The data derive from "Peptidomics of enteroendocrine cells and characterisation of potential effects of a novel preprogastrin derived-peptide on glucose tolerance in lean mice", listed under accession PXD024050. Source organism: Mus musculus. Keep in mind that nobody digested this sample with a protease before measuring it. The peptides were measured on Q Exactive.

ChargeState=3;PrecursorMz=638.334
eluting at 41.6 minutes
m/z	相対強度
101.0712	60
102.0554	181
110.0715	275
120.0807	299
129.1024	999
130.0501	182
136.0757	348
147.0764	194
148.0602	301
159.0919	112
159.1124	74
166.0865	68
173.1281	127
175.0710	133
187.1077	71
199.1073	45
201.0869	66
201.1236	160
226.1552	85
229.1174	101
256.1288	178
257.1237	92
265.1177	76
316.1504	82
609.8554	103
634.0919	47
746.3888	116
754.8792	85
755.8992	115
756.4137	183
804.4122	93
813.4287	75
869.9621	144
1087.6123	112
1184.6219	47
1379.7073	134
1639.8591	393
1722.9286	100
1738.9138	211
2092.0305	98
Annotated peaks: 609.8554 y10++ | 755.8992 y12++ | 1639.8591 y13+ | 1738.9138 y14+ | 869.9621 y14++ | 175.0710 b2+ | 256.1288 b3-H2O+ | 147.0764 a2+ | 316.1504 internal SVE | 102.0554 imm. E | 120.0807 imm. F | 136.0757 imm. Y
Candidates, best first:
  SSVEYEPKEKTFDKIL - high
Monoisotopic mass: 1911.9830 Da; Bonds covered: 4 of 15; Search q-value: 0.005; Organism: Mus musculus